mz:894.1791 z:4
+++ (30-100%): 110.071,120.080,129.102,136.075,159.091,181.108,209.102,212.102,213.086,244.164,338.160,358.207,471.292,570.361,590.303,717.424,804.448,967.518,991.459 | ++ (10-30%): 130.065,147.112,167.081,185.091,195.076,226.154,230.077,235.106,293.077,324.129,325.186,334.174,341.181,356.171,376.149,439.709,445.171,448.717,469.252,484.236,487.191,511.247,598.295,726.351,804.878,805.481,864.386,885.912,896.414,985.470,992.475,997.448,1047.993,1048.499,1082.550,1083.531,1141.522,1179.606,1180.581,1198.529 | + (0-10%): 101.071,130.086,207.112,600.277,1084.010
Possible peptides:
1. HAFIEQSTAWLDAHYPNLADNPDYSFVINPK, probability 99%
Modifications: none
Molecular formula: C165H233N41O49
Calculated mass: 3572.7001 Da
Mass error: -3.6 ppm
Intensity explained: 88%
Backbone bonds with an ion: 20 of 30
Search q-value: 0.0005
Neutral mass: 3572.687 Da
Order not shown by the fragments: H1-A2, S7-A9, W10-Y15, P16-N17, D20-N21
Fragment assignments:
ion	m/z
y2	244.16
b2	209.10
W immonium	159.09
H immonium	110.07
internal-PD	213.09
Y immonium	136.08
y3	358.21
F immonium	120.08
y10 2+	590.30
y7	804.45
y1-H2O	129.10
y6	717.42
y4	471.29
b3-H2O	338.16
b17 2+	991.46
y5	570.36
y8	967.52
a2	181.11
internal-PN	212.10
y1	147.11
b9	985.47
b4	469.25
internal-PD-CO	185.09
b5	598.30
b3	356.17
y10	1179.61
y3-NH3	341.18
b18 2+ iso1	1048.50
y9	1082.55
b6	726.35
b15 2+	885.91
b19 2+	1083.53
internal-PDY	376.15
y2-H2O	226.15
internal-PNLAD	511.25
b8-H2O 2+	448.72
b9-H2O 2+	484.24
internal-SFV	334.17
internal-PNL	325.19
internal-DAHY	487.19
b8-H2O	896.41
internal-DN	230.08
internal-SF	235.11
b18 2+	1047.99
internal-DAH	324.13
Q immonium	101.07
internal-SF-CO	207.11
y1-NH3	130.09

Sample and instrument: Proteins were digested with trypsin. Setup: Q Exactive, HCD.